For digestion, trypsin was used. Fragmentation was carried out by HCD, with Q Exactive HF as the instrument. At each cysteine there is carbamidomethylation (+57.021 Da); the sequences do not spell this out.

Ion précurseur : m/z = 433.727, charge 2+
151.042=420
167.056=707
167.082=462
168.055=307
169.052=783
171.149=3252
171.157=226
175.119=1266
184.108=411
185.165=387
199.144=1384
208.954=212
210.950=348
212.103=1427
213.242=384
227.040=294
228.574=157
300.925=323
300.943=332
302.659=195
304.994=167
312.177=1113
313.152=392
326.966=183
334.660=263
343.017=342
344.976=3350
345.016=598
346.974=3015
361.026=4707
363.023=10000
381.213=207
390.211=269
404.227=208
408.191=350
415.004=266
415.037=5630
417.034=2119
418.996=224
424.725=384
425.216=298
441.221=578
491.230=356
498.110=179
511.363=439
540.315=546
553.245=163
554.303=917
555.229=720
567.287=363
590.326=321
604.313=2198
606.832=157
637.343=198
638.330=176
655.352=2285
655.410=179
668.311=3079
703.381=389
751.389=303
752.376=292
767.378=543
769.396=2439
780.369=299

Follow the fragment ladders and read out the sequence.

The uncharged mass of the precursor at m/z 433.727 (2+) is 865.439 Da.

In the y series, reading runs from the C-terminus and begins at water plus a proton (19.018):
y1 175.119: +156.101 = R
y2 312.177: +137.058 = H
y3 441.221: +129.044 = E
y4 554.303: +113.082 = L/I
y5 655.352: +101.049 = T
y6 769.396: +114.044 = N
Step from the last y ion to MH+: 97.05 = P

b-ion series, N-terminus onward, starting at 1.007 (a proton):
b2 212.103: +211.096 = a gap (could be N + P, in either order)
b3 313.152: +101.049 = T

Calculated mass 865.441 Da; matched peptide PNTLEHR. Caveat: nothing in these steps tells L from I.

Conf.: 99%
Peak labels:
y6	769.396
y5	655.352
b2	212.103
y1	175.119
y2	312.177
y4	554.303
y3	441.221
a2	184.108
b3	313.152
precursor-H2O++	424.725
y6-H2O	751.389
precursor-NH3++	425.216
y6-NH3	752.376
y5-H2O	637.343
y5-NH3	638.330